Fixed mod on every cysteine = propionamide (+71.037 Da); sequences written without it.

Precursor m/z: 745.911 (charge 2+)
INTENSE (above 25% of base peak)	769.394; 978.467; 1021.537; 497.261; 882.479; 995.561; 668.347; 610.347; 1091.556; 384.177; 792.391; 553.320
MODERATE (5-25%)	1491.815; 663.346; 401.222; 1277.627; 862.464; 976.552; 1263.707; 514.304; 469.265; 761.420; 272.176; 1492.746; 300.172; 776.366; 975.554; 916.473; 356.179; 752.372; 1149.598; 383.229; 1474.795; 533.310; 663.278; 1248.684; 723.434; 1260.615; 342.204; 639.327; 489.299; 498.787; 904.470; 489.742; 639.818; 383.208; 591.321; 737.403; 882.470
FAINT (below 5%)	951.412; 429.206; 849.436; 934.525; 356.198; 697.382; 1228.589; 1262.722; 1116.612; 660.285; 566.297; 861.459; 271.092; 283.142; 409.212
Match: LDLQPDLYCLVK
Chance of being right: 0.90
Modifications: only the fixed ones | Formula: C68H111N15O20S | Monoisotopic mass: 1489.7851 Da | Explained intensity: 10% | Cleavages seen: 3 of 11 | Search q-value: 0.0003 | Protein: Sacsin (SACS, Q9NZJ4) | Organism: Homo sapiens | Residues whose order the peaks leave open: L1-L3, P5-Y8, C9-K12
Explained peaks: 342.204 b3, 533.310 y4, 566.297 y9-H2O^2, 1021.537 y8, 1149.598 y9, 1228.589 b10-NH3

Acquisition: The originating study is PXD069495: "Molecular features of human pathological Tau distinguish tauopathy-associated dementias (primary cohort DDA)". Source organism: Homo sapiens. The sample: material: cerebral cortex; clinical group: chronic traumatic encephalopathy; extract: sarkosyl-insoluble fraction. Proteins were proteolysed with trypsin. Measured on timsTOF Pro.